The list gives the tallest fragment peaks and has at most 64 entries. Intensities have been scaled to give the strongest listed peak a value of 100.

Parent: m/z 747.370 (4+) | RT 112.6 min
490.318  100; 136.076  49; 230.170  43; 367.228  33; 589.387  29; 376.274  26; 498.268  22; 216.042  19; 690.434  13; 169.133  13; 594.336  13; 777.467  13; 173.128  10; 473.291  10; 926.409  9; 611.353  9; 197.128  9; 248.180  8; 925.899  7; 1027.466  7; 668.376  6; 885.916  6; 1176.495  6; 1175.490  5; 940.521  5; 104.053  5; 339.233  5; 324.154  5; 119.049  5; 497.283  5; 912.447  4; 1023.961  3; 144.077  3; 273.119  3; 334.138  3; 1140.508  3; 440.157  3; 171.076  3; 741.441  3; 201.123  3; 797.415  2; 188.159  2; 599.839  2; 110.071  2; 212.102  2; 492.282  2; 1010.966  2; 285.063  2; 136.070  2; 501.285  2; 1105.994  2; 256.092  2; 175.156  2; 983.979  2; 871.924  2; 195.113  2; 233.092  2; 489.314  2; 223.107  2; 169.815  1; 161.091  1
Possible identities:
1) [TMT6plex]-HMLGEDDY[Phospho]TRPPEPVYSTVNK[TMT6plex] (confidence 80%)
2) [TMT6plex]-HMLGEDDYT[Phospho]RPPEPVYSTVNK[TMT6plex] (confidence 15%)
From protein: Disks large homolog 2 (Dlg2, Q91XM9); Protein's organism: Mus musculus
Fragment matches, taking the likeliest candidate: 490.318 -> y2, 136.076 -> imm(Y), 230.170 -> intact tag, 367.228 -> b1, 589.387 -> y3, 376.274 -> y1, 498.268 -> b2, 216.042 -> imm(Y(ph)), 690.434 -> y4, 169.133 -> internal PV-CO, 777.467 -> y5, 173.128 -> internal TV-CO, 473.291 -> y2-NH3, 926.409 -> b13²⁺ isotope, 611.353 -> b3, 197.128 -> internal PV, 925.899 -> b13²⁺, 1027.466 -> b7, 668.376 -> b4, 940.521 -> y6, 104.053 -> imm(M), 339.233 -> a1, 324.154 -> internal PPE, 912.447 -> b6, 1023.961 -> b15²⁺, 201.123 -> internal TV, 797.415 -> b5, 110.071 -> imm(H), 195.113 -> internal PP

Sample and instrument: Taxonomy: Mus musculus. Recorded for this sample: method: TMT labelled, phosphopeptide enrichment, LC-MS/MS; extract: phosphotyrosine enrichment. Proteins were proteolysed with trypsin. The experiment used HCD for fragmentation.